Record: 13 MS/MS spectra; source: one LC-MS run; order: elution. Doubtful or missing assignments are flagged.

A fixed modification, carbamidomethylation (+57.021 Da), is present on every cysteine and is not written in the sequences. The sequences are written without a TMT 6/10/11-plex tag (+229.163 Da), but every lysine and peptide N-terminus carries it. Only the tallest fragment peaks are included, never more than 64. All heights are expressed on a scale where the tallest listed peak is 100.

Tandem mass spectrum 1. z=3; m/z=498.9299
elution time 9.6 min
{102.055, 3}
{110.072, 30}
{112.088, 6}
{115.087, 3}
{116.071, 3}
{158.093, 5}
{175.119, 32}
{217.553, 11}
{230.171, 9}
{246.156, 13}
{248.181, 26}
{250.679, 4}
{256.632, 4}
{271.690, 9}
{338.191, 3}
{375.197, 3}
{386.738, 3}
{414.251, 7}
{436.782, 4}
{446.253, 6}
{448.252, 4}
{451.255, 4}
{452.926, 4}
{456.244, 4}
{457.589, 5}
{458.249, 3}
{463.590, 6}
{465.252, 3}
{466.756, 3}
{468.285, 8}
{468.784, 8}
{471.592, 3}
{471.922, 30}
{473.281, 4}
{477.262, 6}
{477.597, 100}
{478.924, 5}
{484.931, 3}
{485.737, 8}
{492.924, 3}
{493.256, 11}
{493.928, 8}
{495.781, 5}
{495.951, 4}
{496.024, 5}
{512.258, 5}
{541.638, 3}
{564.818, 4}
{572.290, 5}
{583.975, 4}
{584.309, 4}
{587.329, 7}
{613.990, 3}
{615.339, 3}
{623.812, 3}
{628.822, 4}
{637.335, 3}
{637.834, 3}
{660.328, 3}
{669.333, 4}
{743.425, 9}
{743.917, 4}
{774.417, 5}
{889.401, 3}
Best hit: RREEEM(+15.99)MIR - low; alternatively RREEEMM(+15.99)IR - very low
Same sequence; the site is what is uncertain.
Source protein: Splicing factor proline and glutamine rich (Sfpq, A0ABZ3NND6)
Assignments (best match): 175.119 y1 +R, 271.690 b2^2 +RR, 465.252 b5^2 +EEE, 158.093 y1-17, 456.244 b5-18^2, 477.597 precursor-64^3, 492.924 precursor-18^3, 493.256 precursor-17^3, 102.055 imm E, 112.088 imm R-17, 230.171 intact tag

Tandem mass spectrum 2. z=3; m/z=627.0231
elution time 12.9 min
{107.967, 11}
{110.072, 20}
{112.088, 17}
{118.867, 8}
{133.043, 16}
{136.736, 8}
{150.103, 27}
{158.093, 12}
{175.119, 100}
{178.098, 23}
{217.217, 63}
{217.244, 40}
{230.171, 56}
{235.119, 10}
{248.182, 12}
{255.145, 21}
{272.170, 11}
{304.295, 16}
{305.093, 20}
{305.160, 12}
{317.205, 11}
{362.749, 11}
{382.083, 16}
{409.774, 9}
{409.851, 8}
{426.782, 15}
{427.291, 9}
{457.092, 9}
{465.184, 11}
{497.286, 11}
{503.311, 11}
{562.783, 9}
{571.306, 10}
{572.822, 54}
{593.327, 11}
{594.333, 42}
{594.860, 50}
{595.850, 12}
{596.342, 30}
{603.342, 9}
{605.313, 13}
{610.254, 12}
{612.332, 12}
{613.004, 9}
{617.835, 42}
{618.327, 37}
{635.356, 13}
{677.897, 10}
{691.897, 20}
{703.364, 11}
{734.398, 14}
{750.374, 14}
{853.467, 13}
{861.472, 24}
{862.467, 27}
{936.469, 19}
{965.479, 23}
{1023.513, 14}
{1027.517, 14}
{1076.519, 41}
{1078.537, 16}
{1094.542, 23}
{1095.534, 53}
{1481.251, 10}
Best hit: KHQSSGEGLPQPR - very high
Elemental formula: C75[13C]8H137N23[15N]2O24 | Calculated monoisotopic mass: 1878.0477 Da | Source protein: Neural proliferation differentiation and control protein 1 (Npdc1, F7EWX9) | Order not shown by the fragments: K1-H2, G6-G8, P10-Q11
Assignments: 175.119 y1 +R, 272.170 y2 +P, 497.286 y4 +PQ, 853.467 y8, 1027.517 y10 +SS, 362.749 b2^2 +KH, 426.782 b3^2 +Q, 635.356 b8^2, 691.897 b9^2 +L, 158.093 y1-17, 255.145 y2-17, 110.072 imm H, 112.088 imm R-17, 230.171 intact tag

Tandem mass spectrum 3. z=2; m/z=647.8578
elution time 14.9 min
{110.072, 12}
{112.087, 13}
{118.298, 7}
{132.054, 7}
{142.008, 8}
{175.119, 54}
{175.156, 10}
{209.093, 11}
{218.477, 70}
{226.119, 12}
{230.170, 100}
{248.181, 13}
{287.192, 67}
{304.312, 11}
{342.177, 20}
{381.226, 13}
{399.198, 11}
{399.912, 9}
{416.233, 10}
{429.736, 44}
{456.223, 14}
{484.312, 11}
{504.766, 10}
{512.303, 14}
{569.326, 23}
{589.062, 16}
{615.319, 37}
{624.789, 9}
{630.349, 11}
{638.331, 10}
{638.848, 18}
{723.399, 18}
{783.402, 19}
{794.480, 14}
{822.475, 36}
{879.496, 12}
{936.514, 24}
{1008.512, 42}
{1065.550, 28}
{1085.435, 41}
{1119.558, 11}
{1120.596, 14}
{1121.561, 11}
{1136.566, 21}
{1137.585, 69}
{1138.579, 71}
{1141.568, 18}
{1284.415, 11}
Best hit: GPGAGPGVGGPSR - very high
Elemental formula: C52[13C]4H92N17[15N]O17 | Calculated monoisotopic mass: 1293.6992 Da | Order not shown by the fragments: P2-A4, P6-G7, P11-S12
Assignments: 175.119 y1 +R, 783.402 y9, 1008.512 y12 +PGA, 504.766 y12^2, 287.192 b1 +G, 512.303 b4 +PGA, 569.326 b5 +G, 723.399 b7 +PG, 822.475 b8 +V, 879.496 b9 +G, 936.514 b10 +G, 1120.596 b12 +PS, 342.177 y3-17, 399.198 y4-17, 456.223 y5-17, 484.312 a4, 638.848 precursor-18^2, 226.119 internal PGA, 112.087 imm R-17, 230.170 intact tag

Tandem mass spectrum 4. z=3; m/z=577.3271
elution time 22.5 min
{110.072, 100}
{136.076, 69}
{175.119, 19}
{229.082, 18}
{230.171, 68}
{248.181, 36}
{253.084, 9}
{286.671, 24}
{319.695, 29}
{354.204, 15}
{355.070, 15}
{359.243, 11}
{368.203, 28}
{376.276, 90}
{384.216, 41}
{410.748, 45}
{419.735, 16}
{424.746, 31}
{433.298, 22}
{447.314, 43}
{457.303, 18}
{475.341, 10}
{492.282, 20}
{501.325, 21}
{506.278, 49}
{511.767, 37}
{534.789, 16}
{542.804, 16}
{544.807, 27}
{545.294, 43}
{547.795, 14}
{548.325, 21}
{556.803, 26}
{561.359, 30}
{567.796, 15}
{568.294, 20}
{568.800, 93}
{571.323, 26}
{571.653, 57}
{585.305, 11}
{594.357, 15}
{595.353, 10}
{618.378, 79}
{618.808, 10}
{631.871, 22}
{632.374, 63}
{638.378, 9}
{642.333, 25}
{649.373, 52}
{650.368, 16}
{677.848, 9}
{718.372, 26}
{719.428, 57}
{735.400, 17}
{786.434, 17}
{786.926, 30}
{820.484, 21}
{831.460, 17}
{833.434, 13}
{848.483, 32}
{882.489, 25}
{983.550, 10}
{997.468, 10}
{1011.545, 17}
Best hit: RGEYIYTGNAK - very high
Elemental formula: C72[13C]8H126N18[15N]2O22 | Calculated monoisotopic mass: 1728.9565 Da | Source protein: Retinoblastoma-binding protein 5 (Rbbp5, A6IC52) | Order not shown by the fragments: R1-E3
Assignments: 376.276 y1 +K, 447.314 y2 +A, 561.359 y3 +N, 618.378 y4 +G, 719.428 y5 +T, 882.489 y6 +Y, 286.671 b3^2 +RGE, 735.400 b4 +Y, 368.203 b4^2, 848.483 b5 +I, 424.746 b5^2, 1011.545 b6 +Y, 506.278 b6^2, 556.803 b7^2 +T, 642.333 b9^2 +GN, 677.848 b10^2 +A, 718.372 b4-17, 831.460 b5-17, 547.795 b7-18^2, 820.484 a5, 983.550 a6, 571.323 precursor-18^3, 571.653 precursor-17^3, 136.076 imm Y, 230.171 intact tag

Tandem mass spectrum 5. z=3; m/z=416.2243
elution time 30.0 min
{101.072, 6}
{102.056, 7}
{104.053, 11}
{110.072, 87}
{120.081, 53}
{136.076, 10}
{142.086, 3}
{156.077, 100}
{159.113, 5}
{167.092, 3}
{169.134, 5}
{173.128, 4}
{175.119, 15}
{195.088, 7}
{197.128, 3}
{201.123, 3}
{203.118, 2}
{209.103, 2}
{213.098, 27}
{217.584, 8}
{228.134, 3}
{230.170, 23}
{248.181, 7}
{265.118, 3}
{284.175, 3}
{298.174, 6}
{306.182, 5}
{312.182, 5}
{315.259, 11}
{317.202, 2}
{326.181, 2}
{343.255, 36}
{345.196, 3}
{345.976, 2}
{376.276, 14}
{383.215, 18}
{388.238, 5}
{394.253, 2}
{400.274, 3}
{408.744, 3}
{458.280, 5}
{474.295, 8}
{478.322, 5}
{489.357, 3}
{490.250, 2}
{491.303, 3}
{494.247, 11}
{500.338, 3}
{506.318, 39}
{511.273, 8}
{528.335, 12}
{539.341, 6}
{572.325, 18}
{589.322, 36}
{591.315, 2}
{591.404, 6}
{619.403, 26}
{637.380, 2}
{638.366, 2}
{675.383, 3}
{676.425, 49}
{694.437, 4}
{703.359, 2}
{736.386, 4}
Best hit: LMDFQAHR - very high
Elemental formula: C52[13C]4H88N15[15N]O14S | Calculated monoisotopic mass: 1245.6491 Da | Source protein: Rho GTPase-activating protein 17 (Arhgap17, Q99N37) | Order not shown by the fragments: A6-H7
Assignments: 175.119 y1 +R, 383.215 y3 +AH, 511.273 y4 +Q, 343.255 b1 +L, 474.295 b2 +M, 589.322 b3 +D, 736.386 b4 +F, 494.247 y4-17, 315.259 a1, 101.072 imm Q, 104.053 imm M, 110.072 imm H, 120.081 imm F, 230.170 intact tag

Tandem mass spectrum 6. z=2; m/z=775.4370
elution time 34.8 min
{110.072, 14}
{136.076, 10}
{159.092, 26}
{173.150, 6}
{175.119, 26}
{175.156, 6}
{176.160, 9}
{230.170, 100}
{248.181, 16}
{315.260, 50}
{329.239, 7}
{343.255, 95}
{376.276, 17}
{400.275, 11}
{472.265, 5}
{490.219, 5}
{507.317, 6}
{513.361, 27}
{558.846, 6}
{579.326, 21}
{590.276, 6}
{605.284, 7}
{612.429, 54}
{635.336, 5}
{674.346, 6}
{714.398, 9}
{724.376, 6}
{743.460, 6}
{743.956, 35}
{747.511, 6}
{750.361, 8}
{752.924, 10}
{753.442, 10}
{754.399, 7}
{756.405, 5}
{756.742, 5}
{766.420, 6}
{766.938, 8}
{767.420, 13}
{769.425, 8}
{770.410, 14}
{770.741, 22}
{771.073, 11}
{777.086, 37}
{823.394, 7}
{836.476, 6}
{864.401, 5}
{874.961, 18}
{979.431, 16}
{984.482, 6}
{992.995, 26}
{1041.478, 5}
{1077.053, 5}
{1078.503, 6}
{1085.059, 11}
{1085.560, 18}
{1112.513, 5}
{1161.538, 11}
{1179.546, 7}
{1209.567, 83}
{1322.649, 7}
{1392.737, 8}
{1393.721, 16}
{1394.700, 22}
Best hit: LQQDVTEMK - very high
Elemental formula: C61[13C]8H118N14[15N]2O21S | Calculated monoisotopic mass: 1548.8587 Da | Order not shown by the fragments: Q2-D4, V5-E7
Assignments: 376.276 y1 +K, 507.317 y2 +M, 836.476 y5 +VTE, 343.255 b1 +L, 714.398 b4 +QQD, 315.260 a1, 230.170 intact tag

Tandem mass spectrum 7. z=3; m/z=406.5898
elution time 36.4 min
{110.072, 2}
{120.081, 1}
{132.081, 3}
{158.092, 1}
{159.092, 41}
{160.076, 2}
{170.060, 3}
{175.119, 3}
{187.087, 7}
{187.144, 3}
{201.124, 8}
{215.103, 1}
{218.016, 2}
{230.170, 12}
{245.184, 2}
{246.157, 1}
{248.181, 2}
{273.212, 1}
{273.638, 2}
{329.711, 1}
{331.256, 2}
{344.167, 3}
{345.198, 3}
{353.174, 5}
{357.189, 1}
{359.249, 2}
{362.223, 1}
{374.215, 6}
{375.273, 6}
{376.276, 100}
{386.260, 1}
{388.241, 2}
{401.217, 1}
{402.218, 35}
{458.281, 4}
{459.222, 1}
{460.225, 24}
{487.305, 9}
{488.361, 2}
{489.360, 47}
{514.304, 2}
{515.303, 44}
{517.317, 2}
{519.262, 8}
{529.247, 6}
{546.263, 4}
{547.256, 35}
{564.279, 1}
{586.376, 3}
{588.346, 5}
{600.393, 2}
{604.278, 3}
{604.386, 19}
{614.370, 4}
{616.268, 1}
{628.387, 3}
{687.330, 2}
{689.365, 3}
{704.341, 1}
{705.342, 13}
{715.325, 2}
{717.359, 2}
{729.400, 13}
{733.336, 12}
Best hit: GDIVDIK - high
Elemental formula: C49[13C]8H98N10[15N]2O16 | Calculated monoisotopic mass: 1216.7433 Da | Order not shown by the fragments: G1-D2
Assignments: 376.276 y1 +K, 489.360 y2 +I, 245.184 y2^2, 604.386 y3 +D, 402.218 b2 +GD, 515.303 b3 +I, 614.370 b4 +V, 729.400 b5 +D, 359.249 y1-17, 586.376 y3-18, 487.305 a3, 215.103 internal VD, 230.170 intact tag

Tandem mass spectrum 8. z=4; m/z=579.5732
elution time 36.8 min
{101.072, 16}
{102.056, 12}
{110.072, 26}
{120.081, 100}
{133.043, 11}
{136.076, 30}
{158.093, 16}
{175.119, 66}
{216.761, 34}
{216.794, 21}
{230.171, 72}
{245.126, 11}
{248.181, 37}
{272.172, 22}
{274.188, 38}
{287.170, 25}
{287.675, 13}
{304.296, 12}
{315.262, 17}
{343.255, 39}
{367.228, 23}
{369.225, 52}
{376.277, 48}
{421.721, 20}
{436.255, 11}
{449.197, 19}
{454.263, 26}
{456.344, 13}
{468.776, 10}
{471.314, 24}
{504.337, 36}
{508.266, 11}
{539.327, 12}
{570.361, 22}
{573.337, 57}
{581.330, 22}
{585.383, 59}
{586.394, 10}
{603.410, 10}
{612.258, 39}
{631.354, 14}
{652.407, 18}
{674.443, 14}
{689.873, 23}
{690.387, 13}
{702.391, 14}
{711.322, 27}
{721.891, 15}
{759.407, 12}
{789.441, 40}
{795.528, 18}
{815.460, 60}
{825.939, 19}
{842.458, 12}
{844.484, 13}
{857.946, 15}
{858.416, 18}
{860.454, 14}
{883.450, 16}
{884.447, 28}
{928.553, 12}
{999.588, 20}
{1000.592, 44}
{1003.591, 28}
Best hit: HATIYPTEEELQAVQK - very high
Elemental formula: C98[13C]8H169N23[15N]2O32 | Calculated monoisotopic mass: 2314.2575 Da | Source protein: Zinc finger RNA-binding protein (Zfr, Q562A2) | Order not shown by the fragments: A2-T3, T7-Q12
Assignments: 376.277 y1 +K, 504.337 y2 +Q, 603.410 y3 +V, 674.443 y4 +A, 702.391 y10^2, 367.228 b1 +H, 539.327 b3 +AT, 652.407 b4 +I, 815.460 b5 +Y, 101.072 imm Q, 102.056 imm E, 110.072 imm H, 136.076 imm Y, 230.171 intact tag

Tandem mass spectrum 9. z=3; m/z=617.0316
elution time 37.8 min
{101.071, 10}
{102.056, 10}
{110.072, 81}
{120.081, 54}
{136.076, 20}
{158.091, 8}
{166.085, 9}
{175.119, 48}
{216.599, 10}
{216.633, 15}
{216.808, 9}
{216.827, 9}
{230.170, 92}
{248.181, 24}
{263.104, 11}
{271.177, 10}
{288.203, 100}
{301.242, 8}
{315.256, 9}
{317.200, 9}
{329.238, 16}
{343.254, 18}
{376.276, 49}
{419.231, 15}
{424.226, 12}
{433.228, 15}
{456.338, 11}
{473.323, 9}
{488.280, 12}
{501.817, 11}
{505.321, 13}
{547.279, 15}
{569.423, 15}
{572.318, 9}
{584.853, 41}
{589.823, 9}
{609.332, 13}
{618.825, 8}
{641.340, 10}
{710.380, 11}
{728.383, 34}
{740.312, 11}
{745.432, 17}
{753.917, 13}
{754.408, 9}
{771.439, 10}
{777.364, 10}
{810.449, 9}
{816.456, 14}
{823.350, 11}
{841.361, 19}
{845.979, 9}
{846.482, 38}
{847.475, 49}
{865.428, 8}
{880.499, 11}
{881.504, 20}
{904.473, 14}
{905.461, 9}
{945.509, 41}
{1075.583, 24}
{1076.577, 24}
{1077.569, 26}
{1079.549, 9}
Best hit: LLIYNRPNMEK - high
Elemental formula: C78[13C]8H143N19[15N]2O21S | Calculated monoisotopic mass: 1848.0697 Da | Source protein: Acyl-CoA synthetase short-chain family member 3, mitochondrial (Acss3, A0A0G2K047) | Order not shown by the fragments: Y4-R6, P7-M9
Assignments: 376.276 y1 +K, 505.321 y2 +E, 424.226 y5^2 +PNM, 753.917 y10^2, 343.254 b1 +L, 456.338 b2 +L, 569.423 b3 +I, 501.817 b6^2 +YNR, 315.256 a1, 102.056 imm E, 136.076 imm Y, 230.170 intact tag

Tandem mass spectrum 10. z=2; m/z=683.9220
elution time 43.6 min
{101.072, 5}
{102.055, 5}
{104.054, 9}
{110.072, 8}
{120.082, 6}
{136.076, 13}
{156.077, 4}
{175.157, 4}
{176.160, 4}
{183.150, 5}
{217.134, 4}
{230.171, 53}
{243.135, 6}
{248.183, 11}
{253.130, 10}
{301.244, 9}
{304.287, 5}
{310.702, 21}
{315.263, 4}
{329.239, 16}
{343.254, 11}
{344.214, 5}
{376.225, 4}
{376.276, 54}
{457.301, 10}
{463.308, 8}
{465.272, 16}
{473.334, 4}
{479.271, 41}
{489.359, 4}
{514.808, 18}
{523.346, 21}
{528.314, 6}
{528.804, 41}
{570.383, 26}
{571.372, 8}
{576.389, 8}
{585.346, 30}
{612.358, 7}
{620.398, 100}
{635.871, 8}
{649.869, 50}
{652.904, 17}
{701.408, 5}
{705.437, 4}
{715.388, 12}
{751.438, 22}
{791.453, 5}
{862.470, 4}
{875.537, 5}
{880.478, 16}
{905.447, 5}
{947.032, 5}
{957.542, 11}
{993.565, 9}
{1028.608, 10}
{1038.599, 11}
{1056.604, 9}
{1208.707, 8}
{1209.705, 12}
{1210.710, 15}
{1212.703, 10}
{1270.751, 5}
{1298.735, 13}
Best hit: VYGLESLK - high
Elemental formula: C58[13C]8H109N11[15N]2O17 | Calculated monoisotopic mass: 1365.8273 Da | Source protein: Insulin receptor (Insr, P15127) | Order not shown by the fragments: G3-L4
Assignments: 376.276 y1 +K, 489.359 y2 +L, 576.389 y3 +S, 705.437 y4 +E, 875.537 y6 +GL, 1038.599 y7 +Y, 329.239 b1 +V, 791.453 b5, 344.214 y4-18^2, 301.244 a1, 102.055 imm E, 136.076 imm Y, 230.171 intact tag
Probable second peptide in the scan: RVGEGTQVLEMPFK [z=3] - 523.346 y2, 620.398 y3, 751.438 y4, 880.478 y5, 993.565 y6, 1056.604 b8

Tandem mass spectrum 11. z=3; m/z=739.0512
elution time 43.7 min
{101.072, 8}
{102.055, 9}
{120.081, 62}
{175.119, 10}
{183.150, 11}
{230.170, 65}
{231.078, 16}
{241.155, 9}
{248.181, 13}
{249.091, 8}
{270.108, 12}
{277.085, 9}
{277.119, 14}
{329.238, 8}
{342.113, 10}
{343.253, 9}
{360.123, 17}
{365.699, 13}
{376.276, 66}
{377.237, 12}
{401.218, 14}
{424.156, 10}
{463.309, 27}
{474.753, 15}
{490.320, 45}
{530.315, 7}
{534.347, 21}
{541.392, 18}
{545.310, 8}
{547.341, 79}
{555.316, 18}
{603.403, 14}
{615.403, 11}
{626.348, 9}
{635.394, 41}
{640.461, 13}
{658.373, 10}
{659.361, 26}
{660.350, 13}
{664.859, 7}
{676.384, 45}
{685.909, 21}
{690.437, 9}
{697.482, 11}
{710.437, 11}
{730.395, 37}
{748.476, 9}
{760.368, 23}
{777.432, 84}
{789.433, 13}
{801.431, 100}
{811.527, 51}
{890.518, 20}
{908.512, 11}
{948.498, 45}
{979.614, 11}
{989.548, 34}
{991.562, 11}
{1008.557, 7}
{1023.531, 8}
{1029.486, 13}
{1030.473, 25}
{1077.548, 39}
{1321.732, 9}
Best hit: ESVNAAFEM(+15.99)TLTEGNK - very high
Elemental formula: C89[13C]8H157N21[15N]2O33S | Calculated monoisotopic mass: 2214.1244 Da | Source protein: Enoyl-CoA hydratase, mitochondrial (Echs1, P14604) | Order not shown by the fragments: E1-V3
Assignments: 376.276 y1 +K, 490.320 y2 +N, 547.341 y3 +G, 676.384 y4 +E, 777.432 y5 +T, 890.518 y6 +L, 991.562 y7 +T, 545.310 b3 +ESV, 659.361 b4 +N, 730.395 b5 +A, 801.431 b6 +A, 948.498 b7 +F, 1077.548 b8 +E, 530.315 y3-17, 658.373 y4-18, 231.078 internal M(+15.99)T-18, 249.091 internal M(+15.99)T, 277.085 internal EM(+15.99), 277.119 internal FE, 424.156 internal FEM(+15.99), 102.055 imm E, 120.081 imm F, 230.170 intact tag

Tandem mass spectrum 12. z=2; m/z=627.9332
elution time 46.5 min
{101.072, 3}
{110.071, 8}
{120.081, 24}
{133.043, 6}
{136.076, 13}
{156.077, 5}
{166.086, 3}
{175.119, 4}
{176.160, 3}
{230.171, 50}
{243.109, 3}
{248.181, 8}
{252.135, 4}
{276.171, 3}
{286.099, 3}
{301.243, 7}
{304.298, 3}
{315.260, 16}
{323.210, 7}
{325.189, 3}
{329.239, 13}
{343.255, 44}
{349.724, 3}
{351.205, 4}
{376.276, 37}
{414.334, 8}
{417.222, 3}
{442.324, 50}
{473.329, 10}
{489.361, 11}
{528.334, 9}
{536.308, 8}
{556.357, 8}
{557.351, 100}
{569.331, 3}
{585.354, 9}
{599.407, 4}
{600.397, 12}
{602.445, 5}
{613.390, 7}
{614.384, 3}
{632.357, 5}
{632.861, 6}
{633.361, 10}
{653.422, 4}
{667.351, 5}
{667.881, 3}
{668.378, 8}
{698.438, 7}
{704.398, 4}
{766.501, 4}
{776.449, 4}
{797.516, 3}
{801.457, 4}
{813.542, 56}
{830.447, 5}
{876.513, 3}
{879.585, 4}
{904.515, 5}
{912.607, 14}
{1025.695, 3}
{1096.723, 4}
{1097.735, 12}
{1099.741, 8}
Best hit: IVPNLIK - high
Elemental formula: C54[13C]8H109N11[15N]2O13 | Calculated monoisotopic mass: 1253.8477 Da | Order not shown by the fragments: P3-N4
Assignments: 376.276 y1 +K, 489.361 y2 +I, 602.445 y3 +L, 813.542 y5 +PN, 912.607 y6 +V, 343.255 b1 +I, 442.324 b2 +V, 653.422 b4 +PN, 766.501 b5 +L, 879.585 b6 +I, 315.260 a1, 414.334 a2, 325.189 internal PNL, 230.171 intact tag

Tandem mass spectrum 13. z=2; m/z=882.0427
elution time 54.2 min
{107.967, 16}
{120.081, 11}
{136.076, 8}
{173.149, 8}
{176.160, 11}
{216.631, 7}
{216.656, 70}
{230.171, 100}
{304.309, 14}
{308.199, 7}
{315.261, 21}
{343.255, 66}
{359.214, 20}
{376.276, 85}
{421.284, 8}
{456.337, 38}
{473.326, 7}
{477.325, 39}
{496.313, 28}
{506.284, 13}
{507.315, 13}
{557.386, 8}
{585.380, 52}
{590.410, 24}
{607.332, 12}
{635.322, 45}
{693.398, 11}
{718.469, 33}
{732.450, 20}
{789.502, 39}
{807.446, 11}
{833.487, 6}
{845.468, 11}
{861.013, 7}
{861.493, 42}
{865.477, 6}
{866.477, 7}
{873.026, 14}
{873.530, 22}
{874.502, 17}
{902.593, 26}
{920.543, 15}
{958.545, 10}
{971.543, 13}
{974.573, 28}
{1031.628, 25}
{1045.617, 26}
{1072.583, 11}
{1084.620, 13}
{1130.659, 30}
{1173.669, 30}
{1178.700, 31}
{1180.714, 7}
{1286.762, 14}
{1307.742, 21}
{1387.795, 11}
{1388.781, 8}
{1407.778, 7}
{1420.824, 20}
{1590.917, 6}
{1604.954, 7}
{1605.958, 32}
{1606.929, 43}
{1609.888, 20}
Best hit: LLEFELAQLTK - very high
Elemental formula: C77[13C]8H141N15[15N]2O22 | Calculated monoisotopic mass: 1762.0646 Da | Source protein: Rho-associated protein kinase 1 (Rock1, Q63644) | Order not shown by the fragments: none
Assignments: 376.276 y1 +K, 477.325 y2 +T, 590.410 y3 +L, 718.469 y4 +Q, 789.502 y5 +A, 902.593 y6 +L, 1031.628 y7 +E, 1178.700 y8 +F, 1307.742 y9 +E, 1420.824 y10 +L, 343.255 b1 +L, 456.337 b2 +L, 585.380 b3 +E, 732.450 b4 +F, 861.493 b5 +E, 974.573 b6 +L, 1045.617 b7 +A, 1173.669 b8 +Q, 1286.762 b9 +L, 1387.795 b10 +T, 507.315 y7-18^2, 315.261 a1, 557.386 a3, 873.026 precursor-18^2, 873.530 precursor-17^2, 120.081 imm F, 230.171 intact tag
Probable second peptide in the scan: EFEPLLNWMK [z=2] - 506.284 b2, 635.322 b3, 693.398 y3, 958.545 b6, 1072.583 b7, 1130.659 y7

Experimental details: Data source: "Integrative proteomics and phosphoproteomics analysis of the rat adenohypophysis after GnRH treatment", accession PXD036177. Sample species: Rattus norvegicus. Sample details: material: adenohypophysis; multiplexed conditions: negative control and GnRH (gonadorelin) treated. Enzyme used for proteolysis: trypsin. MS2 spectra: HCD, acquired on Q Exactive HF.